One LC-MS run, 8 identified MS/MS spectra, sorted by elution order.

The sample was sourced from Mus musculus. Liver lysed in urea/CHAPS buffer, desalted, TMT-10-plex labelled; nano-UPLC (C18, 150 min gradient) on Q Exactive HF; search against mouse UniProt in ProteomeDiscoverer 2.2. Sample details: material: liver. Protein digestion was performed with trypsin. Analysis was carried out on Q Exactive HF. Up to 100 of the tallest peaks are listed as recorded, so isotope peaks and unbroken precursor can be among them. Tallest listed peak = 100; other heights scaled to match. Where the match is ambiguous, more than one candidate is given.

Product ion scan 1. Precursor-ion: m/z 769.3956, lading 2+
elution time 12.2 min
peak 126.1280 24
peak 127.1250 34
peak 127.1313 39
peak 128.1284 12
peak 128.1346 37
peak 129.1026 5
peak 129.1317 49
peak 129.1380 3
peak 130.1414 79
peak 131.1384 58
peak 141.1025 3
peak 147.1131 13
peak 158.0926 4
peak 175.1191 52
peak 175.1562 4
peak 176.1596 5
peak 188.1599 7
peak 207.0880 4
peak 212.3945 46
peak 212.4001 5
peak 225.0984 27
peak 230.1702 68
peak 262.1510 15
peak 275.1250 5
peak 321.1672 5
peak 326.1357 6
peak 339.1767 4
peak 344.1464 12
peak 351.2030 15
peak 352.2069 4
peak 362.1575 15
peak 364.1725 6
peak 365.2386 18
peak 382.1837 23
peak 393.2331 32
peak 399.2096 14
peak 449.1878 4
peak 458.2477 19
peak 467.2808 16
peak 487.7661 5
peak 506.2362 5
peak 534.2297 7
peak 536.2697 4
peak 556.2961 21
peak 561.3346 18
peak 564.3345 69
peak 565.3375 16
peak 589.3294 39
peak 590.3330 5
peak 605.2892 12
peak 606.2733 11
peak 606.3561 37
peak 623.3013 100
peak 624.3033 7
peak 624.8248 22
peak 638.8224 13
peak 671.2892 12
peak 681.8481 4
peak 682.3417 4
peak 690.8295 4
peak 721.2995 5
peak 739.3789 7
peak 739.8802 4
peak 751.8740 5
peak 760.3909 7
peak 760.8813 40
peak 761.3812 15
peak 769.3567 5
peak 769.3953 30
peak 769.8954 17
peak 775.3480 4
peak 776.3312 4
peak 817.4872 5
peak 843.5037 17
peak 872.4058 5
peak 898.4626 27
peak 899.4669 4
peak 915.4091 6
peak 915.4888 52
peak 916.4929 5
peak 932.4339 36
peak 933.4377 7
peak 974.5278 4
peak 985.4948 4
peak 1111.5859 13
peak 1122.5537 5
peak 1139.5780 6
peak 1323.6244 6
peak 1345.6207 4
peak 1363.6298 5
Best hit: [TMT6plex]-YGRPPDSHHSR
ID confidence: almost certain, 99%
Lower-ranked matches: none close
Mods: a TMT 6/10/11-plex tag on the N-terminus
Backbone bonds with an ion: 7 of 10
Source protein: Serine/arginine-rich splicing factor 2 (Srsf2, Q62093)
Peak annotations: 126.13 is tag reporter | 127.13 is tag reporter | 127.13 is tag reporter | 128.13 is tag reporter | 128.13 is tag reporter | 129.13 is tag reporter | 129.14 is tag reporter | 130.14 is tag reporter | 131.14 is tag reporter | 158.09 is y1-17 | 175.12 is y1 | 207.09 is internal SH-18 | 225.10 is internal SH | 230.17 is whole tag | 262.15 is y2 | 275.13 is internal HH | 344.15 is internal SHH-18 | 362.16 is internal SHH | 365.24 is a1 | 382.18 is y3-17 | 393.23 is b1 | 399.21 is y3 | 449.19 is internal SHHS | 458.25 is b6^2 | 534.23 is internal PPDSH | 536.27 is y4 | 589.33 is b3-17 | 590.33 is b3-17+i | 605.29 is y5-18 | 606.27 is y5-17 | 606.36 is b3 | 623.30 is y5 | 624.30 is y5+i | 638.82 is b9^2 | 671.29 is internal PPDSHH | 721.30 is y6-17 | 760.39 is precursor-18^2 | 760.88 is precursor-17^2 | 761.38 is precursor-17^2+i | 769.40 is precursor^2 | 769.90 is precursor^2+i | 898.46 is b6-17 | 899.47 is b6-17+i | 915.41 is y8-17 | 915.49 is b6 | 916.49 is b6+i | 932.43 is y8 | 933.44 is y8+i | 985.49 is b7-17 | 1111.59 is a8 | 1122.55 is b8-17 | 1139.58 is b8

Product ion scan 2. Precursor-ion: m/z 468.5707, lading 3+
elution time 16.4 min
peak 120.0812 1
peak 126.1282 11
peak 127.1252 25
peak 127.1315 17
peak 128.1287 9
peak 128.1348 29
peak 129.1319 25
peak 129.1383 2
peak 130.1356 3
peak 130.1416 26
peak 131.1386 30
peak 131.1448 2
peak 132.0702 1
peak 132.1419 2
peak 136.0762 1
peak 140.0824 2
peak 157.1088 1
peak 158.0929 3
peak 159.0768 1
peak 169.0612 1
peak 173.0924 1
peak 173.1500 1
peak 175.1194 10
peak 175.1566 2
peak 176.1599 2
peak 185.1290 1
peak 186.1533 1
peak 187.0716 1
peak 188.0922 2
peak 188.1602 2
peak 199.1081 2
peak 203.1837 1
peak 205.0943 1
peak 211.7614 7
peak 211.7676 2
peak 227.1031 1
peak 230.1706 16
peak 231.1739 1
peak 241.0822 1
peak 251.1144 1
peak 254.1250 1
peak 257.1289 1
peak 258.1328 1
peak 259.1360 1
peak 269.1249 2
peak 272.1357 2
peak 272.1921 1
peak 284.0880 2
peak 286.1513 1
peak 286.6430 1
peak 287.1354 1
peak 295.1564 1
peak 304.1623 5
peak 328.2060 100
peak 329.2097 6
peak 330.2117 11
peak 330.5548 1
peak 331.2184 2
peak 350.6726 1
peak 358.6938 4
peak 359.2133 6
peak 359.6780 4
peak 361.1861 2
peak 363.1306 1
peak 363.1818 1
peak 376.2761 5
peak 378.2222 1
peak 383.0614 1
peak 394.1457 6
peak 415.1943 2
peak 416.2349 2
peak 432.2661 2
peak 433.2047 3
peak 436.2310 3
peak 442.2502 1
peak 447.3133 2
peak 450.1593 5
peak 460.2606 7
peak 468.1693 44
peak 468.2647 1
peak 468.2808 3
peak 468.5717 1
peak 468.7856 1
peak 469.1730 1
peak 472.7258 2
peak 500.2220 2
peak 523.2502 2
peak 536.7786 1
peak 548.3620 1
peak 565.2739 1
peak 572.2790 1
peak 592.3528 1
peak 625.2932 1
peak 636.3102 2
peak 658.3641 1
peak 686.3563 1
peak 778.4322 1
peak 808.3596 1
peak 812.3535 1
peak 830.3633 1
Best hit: [TMT6plex]-ETPEEREER
ID confidence: almost certain, 99%
Lower-ranked matches: none close
Mods: a TMT 6/10/11-plex tag on the N-terminus
Backbone bonds with an ion: 7 of 8
Peak annotations: 126.13 is tag reporter | 127.13 is tag reporter | 127.13 is tag reporter | 128.13 is tag reporter | 128.13 is tag reporter | 129.13 is tag reporter | 129.14 is tag reporter | 130.14 is tag reporter | 130.14 is tag reporter | 131.14 is tag reporter | 131.14 is tag reporter | 132.14 is tag reporter+i | 157.11 is y1-18 | 158.09 is y1-17 | 175.12 is y1 | 230.17 is whole tag | 231.17 is whole tag+i | 286.15 is y2-18 | 286.64 is y4-17^2 | 287.14 is y2-17 | 295.16 is y4^2 | 304.16 is y2 | 350.67 is y5-18^2 | 359.21 is b1 | 359.68 is y5^2 | 415.19 is y3-18 | 432.27 is a2 | 433.20 is y3 | 442.25 is b2-18 | 460.26 is b2 | 468.57 is precursor^3 | 472.73 is y7^2 | 523.25 is y8^2 | 572.28 is y4-17 | 658.36 is a4 | 686.36 is b4 | 830.36 is y6-17

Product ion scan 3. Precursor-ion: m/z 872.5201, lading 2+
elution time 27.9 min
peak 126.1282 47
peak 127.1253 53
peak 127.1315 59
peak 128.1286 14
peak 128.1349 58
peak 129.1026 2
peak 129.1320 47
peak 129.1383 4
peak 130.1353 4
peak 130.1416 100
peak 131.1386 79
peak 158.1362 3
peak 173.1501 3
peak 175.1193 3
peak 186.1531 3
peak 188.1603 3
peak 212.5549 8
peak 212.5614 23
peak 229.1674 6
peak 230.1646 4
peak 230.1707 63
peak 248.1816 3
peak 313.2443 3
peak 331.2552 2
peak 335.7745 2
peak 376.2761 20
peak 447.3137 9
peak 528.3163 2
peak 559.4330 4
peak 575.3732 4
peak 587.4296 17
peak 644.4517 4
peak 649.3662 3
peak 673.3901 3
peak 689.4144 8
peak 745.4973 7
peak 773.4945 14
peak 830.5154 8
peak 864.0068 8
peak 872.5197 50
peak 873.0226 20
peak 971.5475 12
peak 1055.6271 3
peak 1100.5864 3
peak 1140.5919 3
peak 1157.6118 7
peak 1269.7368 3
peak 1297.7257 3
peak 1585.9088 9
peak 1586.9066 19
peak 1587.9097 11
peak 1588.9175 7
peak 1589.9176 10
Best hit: [TMT6plex]-K[TMT6plex]GEGPQNQAK[TMT6plex]
ID confidence: almost certain, 99%
Lower-ranked matches: none close
Mods: a TMT 6/10/11-plex tag on the N-terminus, a TMT 6/10/11-plex tag on K1 and a TMT 6/10/11-plex tag on K10
Backbone bonds with an ion: 8 of 9
Source protein: Ribosome-binding protein 1 (Rrbp1, Q99PL5)
Peak annotations: 126.13 is tag reporter | 127.13 is tag reporter | 127.13 is tag reporter | 128.13 is tag reporter | 128.13 is tag reporter | 129.13 is tag reporter | 129.14 is tag reporter | 130.14 is tag reporter | 130.14 is tag reporter | 131.14 is tag reporter | 230.17 is whole tag | 376.28 is y1 | 447.31 is y2 | 528.32 is b6^2 | 559.43 is a1 | 575.37 is y3 | 587.43 is b1 | 644.45 is b2 | 649.37 is b8^2 | 689.41 is y4 | 745.50 is a3 | 773.49 is b3 | 830.52 is b4 | 864.01 is precursor-17^2 | 872.52 is precursor^2 | 873.02 is precursor^2+i | 971.55 is y7 | 1055.63 is b6 | 1100.59 is y8 | 1140.59 is y9-17 | 1157.61 is y9 | 1269.74 is a8 | 1297.73 is b8

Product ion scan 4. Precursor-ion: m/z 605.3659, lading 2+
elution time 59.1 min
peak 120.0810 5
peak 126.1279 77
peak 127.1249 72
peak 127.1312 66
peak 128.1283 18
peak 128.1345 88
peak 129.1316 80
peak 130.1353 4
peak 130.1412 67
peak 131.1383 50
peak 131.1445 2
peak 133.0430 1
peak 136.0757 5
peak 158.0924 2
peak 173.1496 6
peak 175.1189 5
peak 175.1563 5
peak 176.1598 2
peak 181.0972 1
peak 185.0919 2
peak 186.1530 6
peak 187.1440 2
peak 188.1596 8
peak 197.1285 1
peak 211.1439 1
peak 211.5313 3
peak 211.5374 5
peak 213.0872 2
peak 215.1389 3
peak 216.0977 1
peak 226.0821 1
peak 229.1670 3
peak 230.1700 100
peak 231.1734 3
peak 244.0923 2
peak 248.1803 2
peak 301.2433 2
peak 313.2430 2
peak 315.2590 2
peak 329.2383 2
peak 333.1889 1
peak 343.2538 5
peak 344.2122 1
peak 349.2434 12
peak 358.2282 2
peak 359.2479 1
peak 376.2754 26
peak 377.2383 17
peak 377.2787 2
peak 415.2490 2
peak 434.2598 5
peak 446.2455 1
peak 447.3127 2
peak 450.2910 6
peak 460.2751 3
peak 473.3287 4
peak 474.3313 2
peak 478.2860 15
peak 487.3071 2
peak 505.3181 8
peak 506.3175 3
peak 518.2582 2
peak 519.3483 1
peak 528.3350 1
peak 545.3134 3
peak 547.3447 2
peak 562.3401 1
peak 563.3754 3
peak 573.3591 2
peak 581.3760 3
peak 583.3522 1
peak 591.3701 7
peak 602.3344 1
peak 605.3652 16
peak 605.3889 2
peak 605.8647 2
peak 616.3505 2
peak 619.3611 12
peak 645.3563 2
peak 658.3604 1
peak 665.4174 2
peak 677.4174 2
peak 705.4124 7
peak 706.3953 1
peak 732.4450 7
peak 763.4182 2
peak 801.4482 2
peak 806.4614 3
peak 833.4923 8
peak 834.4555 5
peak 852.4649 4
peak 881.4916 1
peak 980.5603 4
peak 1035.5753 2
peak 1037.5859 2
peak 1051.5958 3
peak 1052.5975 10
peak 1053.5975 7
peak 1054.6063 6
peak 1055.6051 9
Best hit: [TMT6plex]-VTDAFAK[TMT6plex]
ID confidence: highly likely, 90%
Lower-ranked matches: none close
Mods: a TMT 6/10/11-plex tag on the N-terminus and a TMT 6/10/11-plex tag on K7
Backbone bonds with an ion: 5 of 6
Source protein: Aftiphilin (Aftph, Q80WT5)
Peak annotations: 120.08 is immonium F | 126.13 is tag reporter | 127.12 is tag reporter | 127.13 is tag reporter | 128.13 is tag reporter | 128.13 is tag reporter | 129.13 is tag reporter | 130.14 is tag reporter | 130.14 is tag reporter | 131.14 is tag reporter | 131.14 is tag reporter | 230.17 is whole tag | 231.17 is whole tag+i | 301.24 is a1 | 329.24 is b1 | 359.25 is y1-17 | 376.28 is y1 | 377.28 is y1+i | 447.31 is y2 | 545.31 is b3 | 605.37 is precursor^2 | 605.86 is precursor^2+i | 616.35 is b4 | 665.42 is y4 | 763.42 is b5 | 806.46 is a6 | 834.46 is b6 | 881.49 is y6

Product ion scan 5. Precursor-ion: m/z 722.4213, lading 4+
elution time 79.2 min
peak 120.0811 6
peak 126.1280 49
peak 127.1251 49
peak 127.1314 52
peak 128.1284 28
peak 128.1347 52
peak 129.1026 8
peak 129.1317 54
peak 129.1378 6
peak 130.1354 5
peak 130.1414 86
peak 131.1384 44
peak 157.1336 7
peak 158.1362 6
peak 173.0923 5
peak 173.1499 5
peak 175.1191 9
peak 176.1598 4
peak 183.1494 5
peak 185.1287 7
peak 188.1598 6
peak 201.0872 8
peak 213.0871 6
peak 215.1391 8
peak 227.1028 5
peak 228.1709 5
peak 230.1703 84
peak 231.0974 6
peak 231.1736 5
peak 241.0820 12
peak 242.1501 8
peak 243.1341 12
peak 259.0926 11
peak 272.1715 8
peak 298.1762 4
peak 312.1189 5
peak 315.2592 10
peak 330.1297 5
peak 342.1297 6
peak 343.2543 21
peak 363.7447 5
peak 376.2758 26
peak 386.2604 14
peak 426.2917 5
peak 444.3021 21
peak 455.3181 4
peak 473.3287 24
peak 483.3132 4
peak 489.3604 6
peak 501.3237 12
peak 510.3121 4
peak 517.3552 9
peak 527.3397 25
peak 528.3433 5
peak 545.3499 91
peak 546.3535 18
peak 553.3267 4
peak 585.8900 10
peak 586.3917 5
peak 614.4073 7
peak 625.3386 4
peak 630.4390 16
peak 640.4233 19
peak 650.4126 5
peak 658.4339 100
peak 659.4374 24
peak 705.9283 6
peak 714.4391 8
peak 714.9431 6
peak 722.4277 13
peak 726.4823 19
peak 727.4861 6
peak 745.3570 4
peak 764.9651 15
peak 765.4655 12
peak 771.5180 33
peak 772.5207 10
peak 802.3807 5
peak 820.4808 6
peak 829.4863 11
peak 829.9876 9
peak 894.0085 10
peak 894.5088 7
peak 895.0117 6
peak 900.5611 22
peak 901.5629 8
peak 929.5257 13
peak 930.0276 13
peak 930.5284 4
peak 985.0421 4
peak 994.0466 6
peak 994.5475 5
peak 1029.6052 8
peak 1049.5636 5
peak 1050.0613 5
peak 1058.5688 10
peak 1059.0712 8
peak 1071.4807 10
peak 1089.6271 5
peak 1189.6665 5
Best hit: [TMT6plex]-LTTIIEEAEETQESK[TMT6plex]PK[TMT6plex]PR
ID confidence: highly likely, 90%
Lower-ranked matches: none close
Mods: a TMT 6/10/11-plex tag on the N-terminus, a TMT 6/10/11-plex tag on K15 and a TMT 6/10/11-plex tag on K17
Backbone bonds with an ion: 16 of 18
Source protein: Epiplakin (Eppk1, Q8R0W0)
Peak annotations: 126.13 is tag reporter | 127.13 is tag reporter | 127.13 is tag reporter | 128.13 is tag reporter | 128.13 is tag reporter | 129.13 is tag reporter | 129.14 is tag reporter | 130.14 is tag reporter | 130.14 is tag reporter | 131.14 is tag reporter | 173.09 is internal EA-28 | 175.12 is y1 | 201.09 is internal EA | 213.09 is internal ET-18 | 215.14 is internal TI | 230.17 is whole tag | 231.10 is internal ET | 231.17 is whole tag+i | 241.08 is internal EE-18 | 243.13 is internal IE | 259.09 is internal EE | 272.17 is y2 | 312.12 is internal EEA-18 | 315.26 is a1 | 330.13 is internal EEA | 343.25 is b1 | 363.74 is y4^2 | 426.29 is b2-18 | 444.30 is b2 | 455.32 is internal K[TMT6plex]P | 510.31 is y9^3 | 517.36 is a3 | 527.34 is b3-18 | 528.34 is b3-18+i | 545.35 is b3 | 546.35 is b3+i | 553.33 is y10^3 | 585.89 is y6^2 | 586.39 is y6^2+i | 630.44 is a4 | 640.42 is b4-18 | 650.41 is y7^2 | 658.43 is b4 | 659.44 is b4+i | 705.93 is y8-17^2 | 714.44 is y8^2 | 714.94 is y8^2+i | 726.48 is y4 | 727.49 is y4+i | 764.97 is y9^2 | 765.47 is y9^2+i | 771.52 is b5 | 772.52 is b5+i | 820.48 is y10-18^2 | 829.49 is y10^2 | 829.99 is y10^2+i | 894.01 is y11^2 | 894.51 is y11^2+i | 895.01 is y11^2+2i | 900.56 is b6 | 901.56 is b6+i | 929.53 is y12^2 | 930.03 is y12^2+i | 930.53 is y12^2+2i | 985.04 is y13-18^2 | 994.05 is y13^2 | 994.55 is y13^2+i | 1029.61 is b7 | 1049.56 is y14-18^2 | 1050.06 is y14-18^2+i | 1058.57 is y14^2 | 1059.07 is y14^2+i

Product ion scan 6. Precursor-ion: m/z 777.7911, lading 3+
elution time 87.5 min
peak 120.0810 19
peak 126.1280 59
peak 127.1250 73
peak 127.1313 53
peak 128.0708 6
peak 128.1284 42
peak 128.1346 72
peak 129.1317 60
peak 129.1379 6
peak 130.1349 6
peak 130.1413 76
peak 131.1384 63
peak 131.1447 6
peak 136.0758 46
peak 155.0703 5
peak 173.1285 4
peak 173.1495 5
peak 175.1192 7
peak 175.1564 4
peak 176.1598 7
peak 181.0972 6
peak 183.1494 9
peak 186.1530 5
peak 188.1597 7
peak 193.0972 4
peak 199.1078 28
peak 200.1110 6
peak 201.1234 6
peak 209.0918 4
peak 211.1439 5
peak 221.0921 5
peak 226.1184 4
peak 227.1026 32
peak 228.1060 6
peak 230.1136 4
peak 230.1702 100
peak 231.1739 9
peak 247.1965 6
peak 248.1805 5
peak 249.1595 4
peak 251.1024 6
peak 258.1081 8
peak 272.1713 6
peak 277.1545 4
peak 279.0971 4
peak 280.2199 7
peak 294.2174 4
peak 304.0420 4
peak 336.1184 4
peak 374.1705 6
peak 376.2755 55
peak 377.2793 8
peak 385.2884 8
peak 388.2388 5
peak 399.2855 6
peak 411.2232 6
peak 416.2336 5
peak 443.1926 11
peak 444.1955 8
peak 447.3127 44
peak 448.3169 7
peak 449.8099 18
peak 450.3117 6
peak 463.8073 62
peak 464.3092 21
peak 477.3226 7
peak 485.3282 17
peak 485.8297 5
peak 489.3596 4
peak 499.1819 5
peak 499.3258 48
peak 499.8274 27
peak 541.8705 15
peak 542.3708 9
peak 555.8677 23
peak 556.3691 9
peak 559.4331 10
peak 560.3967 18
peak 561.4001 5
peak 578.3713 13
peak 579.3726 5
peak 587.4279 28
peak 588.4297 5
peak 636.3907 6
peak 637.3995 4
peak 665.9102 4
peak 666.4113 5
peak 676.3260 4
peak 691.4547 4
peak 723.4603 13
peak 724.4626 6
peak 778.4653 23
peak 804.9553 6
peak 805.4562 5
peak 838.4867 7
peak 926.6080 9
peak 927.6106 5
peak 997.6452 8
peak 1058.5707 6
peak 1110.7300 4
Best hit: [TMT6plex]-K[TMT6plex]PLEALYGYDYLAK[TMT6plex]
ID confidence: almost certain, 99%
Lower-ranked matches: none close
Mods: a TMT 6/10/11-plex tag on the N-terminus, a TMT 6/10/11-plex tag on K1 and a TMT 6/10/11-plex tag on K14
Backbone bonds with an ion: 12 of 13
Source protein: Serine hydrolase BPHL (Bphl, Q8R164)
Peak annotations: 126.13 is tag reporter | 127.13 is tag reporter | 127.13 is tag reporter | 128.13 is tag reporter | 128.13 is tag reporter | 129.13 is tag reporter | 129.14 is tag reporter | 130.13 is tag reporter | 130.14 is tag reporter | 131.14 is tag reporter | 131.14 is tag reporter | 136.08 is immonium Y | 183.15 is internal PL-28 | 193.10 is internal YG-28 | 211.14 is internal PL | 221.09 is internal YG | 230.17 is whole tag | 231.17 is whole tag+i | 249.16 is internal LY-28 | 251.10 is internal YD-28 | 277.15 is internal LY | 279.10 is internal YD | 294.22 is b1^2 | 336.12 is internal GYD | 376.28 is y1 | 377.28 is y1+i | 399.29 is b3^2 | 411.22 is internal PLEA | 447.31 is y2 | 448.32 is y2+i | 463.81 is b4^2 | 464.31 is b4^2+i | 499.18 is internal YGYD | 499.33 is b5^2 | 499.83 is b5^2+i | 555.87 is b6^2 | 556.37 is b6^2+i | 559.43 is a1 | 560.40 is y3 | 561.40 is y3+i | 587.43 is b1 | 588.43 is b1+i | 665.91 is b8^2 | 666.41 is b8^2+i | 723.46 is y4 | 724.46 is y4+i | 804.96 is b10^2 | 805.46 is b10^2+i | 838.49 is y5 | 926.61 is b4 | 927.61 is b4+i | 997.65 is b5 | 1058.57 is y7 | 1110.73 is b6

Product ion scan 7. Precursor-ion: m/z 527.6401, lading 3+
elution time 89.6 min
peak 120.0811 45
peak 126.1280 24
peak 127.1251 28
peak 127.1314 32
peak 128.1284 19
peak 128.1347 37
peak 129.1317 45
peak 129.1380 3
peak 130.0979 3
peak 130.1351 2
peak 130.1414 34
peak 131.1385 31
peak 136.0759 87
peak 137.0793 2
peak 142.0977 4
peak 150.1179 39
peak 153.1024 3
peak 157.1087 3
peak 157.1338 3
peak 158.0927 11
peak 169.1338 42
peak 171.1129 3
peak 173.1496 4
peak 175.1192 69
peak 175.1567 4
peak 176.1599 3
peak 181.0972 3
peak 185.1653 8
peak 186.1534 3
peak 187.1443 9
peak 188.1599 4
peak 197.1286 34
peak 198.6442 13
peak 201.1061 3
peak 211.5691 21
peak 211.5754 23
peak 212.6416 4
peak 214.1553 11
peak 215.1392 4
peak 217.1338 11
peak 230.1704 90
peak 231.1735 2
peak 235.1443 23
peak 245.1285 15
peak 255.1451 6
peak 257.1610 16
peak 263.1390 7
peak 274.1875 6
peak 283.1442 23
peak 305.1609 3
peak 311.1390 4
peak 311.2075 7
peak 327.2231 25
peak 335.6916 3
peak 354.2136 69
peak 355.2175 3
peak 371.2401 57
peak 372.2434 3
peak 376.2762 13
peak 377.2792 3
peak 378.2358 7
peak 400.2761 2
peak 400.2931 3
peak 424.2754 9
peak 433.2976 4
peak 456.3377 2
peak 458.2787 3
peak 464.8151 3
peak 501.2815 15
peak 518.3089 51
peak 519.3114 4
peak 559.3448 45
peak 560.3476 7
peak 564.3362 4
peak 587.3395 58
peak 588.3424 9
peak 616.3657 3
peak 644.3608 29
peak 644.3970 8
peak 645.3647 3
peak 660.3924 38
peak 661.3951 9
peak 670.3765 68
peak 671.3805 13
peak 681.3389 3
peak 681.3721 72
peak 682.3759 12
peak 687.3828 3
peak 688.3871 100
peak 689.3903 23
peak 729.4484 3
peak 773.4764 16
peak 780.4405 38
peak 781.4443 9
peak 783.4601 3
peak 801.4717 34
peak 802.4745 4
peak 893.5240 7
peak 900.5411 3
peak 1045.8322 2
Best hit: [TMT6plex]-PPYTIVYFPVR
ID confidence: almost certain, 99%
Lower-ranked matches: none close
Mods: a TMT 6/10/11-plex tag on the N-terminus
Backbone bonds with an ion: 10 of 10
Source protein: Glutathione S-transferase P 1 (Gstp1, P19157)
Peak annotations: 120.08 is immonium F | 126.13 is tag reporter | 127.13 is tag reporter | 127.13 is tag reporter | 128.13 is tag reporter | 128.13 is tag reporter | 129.13 is tag reporter | 129.14 is tag reporter | 130.14 is tag reporter | 130.14 is tag reporter | 131.14 is tag reporter | 136.08 is immonium Y | 137.08 is immonium Y+i | 157.11 is y1-18 | 158.09 is y1-17 | 169.13 is internal PV-28 | 175.12 is y1 | 187.14 is internal TI-28 | 197.13 is internal PV | 215.14 is internal TI | 217.13 is internal FP-28 | 230.17 is whole tag | 231.17 is whole tag+i | 235.14 is internal VY-28 | 245.13 is internal FP | 257.16 is y2-17 | 263.14 is internal VY | 274.19 is y2 | 283.14 is internal YF-28 | 311.14 is internal YF | 327.22 is b1 | 354.21 is y3-17 | 355.22 is y3-17+i | 371.24 is y3 | 372.24 is y3+i | 424.28 is b2 | 501.28 is y4-17 | 518.31 is y4 | 519.31 is y4+i | 559.34 is a3 | 560.35 is a3+i | 587.34 is b3 | 588.34 is b3+i | 660.39 is a4 | 661.40 is a4+i | 670.38 is b4-18 | 671.38 is b4-18+i | 681.37 is y5 | 682.38 is y5+i | 688.39 is b4 | 689.39 is b4+i | 773.48 is a5 | 780.44 is y6 | 781.44 is y6+i | 783.46 is b5-18 | 801.47 is b5 | 802.47 is b5+i | 893.52 is y7 | 900.54 is b6

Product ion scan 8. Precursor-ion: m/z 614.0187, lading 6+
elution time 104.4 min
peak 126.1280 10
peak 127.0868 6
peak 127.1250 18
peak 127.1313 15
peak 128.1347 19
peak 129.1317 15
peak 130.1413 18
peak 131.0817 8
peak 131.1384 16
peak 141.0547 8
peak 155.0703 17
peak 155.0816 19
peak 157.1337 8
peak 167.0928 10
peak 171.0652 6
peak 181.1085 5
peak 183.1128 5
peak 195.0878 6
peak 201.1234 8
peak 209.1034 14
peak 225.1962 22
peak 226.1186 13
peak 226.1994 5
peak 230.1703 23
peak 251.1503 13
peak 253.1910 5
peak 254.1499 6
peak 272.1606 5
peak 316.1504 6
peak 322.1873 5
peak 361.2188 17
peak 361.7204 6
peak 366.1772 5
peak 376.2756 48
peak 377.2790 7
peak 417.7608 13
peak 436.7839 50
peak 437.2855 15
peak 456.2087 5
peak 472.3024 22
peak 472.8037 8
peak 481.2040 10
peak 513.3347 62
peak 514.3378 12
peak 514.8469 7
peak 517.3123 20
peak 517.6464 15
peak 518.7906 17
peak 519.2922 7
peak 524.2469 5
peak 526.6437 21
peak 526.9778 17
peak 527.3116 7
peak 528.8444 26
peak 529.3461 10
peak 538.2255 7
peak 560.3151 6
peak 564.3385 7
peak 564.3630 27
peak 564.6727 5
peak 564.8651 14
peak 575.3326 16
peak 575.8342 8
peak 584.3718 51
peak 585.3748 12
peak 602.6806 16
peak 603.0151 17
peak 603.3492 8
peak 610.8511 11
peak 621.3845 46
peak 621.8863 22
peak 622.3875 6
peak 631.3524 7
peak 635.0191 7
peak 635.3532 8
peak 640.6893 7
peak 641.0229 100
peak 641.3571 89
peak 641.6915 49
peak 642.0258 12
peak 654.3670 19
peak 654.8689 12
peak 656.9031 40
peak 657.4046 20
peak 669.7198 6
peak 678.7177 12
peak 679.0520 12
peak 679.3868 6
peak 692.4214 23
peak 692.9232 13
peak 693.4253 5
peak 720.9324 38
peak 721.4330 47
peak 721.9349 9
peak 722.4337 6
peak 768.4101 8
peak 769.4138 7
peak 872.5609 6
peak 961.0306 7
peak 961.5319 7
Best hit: [TMT6plex]-K[TMT6plex]VADALANAAGHLDDLPGALSALSDLHAHK[TMT6plex]
ID confidence: highly likely, 90%
Lower-ranked matches: none close
Mods: a TMT 6/10/11-plex tag on the N-terminus, a TMT 6/10/11-plex tag on K1 and a TMT 6/10/11-plex tag on K30
Backbone bonds with an ion: 22 of 29
Peak annotations: 126.13 is tag reporter | 127.09 is internal PG-28 | 127.13 is tag reporter | 127.13 is tag reporter | 128.13 is tag reporter | 129.13 is tag reporter | 130.14 is tag reporter | 131.14 is tag reporter | 155.08 is internal PG | 167.09 is internal GH-28 | 181.11 is internal HA-28 | 183.11 is internal LS-18 | 195.09 is internal GH | 201.12 is internal LS | 209.10 is internal HA | 226.12 is internal PGA | 230.17 is whole tag | 251.15 is internal HL | 254.15 is internal ALS-18 | 272.16 is internal ALS | 316.15 is internal LSD | 322.19 is internal LHA | 361.22 is y4^2 | 361.72 is y4^2+i | 366.18 is internal HLD | 376.28 is y1 | 377.28 is y1+i | 417.76 is y5^2 | 436.78 is b4^2 | 437.29 is b4^2+i | 472.30 is b5^2 | 472.80 is b5^2+i | 481.20 is internal HLDD | 513.33 is y2 | 514.34 is y2+i | 518.79 is y7^2 | 519.29 is y7^2+i | 526.64 is b12^3 | 526.98 is b12^3+i | 527.31 is b12^3+2i | 528.84 is b6^2 | 529.35 is b6^2+i | 564.34 is b13^3 | 564.36 is b7^2 | 564.67 is b13^3+i | 564.87 is b7^2+i | 575.33 is y8^2 | 575.83 is y8^2+i | 584.37 is y3 | 585.37 is y3+i | 602.68 is b14^3 | 603.02 is b14^3+i | 603.35 is b14^3+2i | 610.85 is y9^2 | 621.38 is b8^2 | 621.89 is b8^2+i | 622.39 is b8^2+2i | 641.02 is b15^3 | 641.36 is b15^3+i | 641.69 is b15^3+2i | 642.03 is b15^3+3i | 654.37 is y10^2 | 654.87 is y10^2+i | 656.90 is b9^2 | 657.40 is b9^2+i | 678.72 is b16^3 | 679.05 is b16^3+i | 679.39 is b16^3+2i | 692.42 is b10^2 | 692.92 is b10^2+i | 693.43 is b10^2+2i | 720.93 is b11^2 | 721.43 is y4 | 722.43 is y4+i | 872.56 is b4 | 961.03 is b15^2 | 961.53 is b15^2+i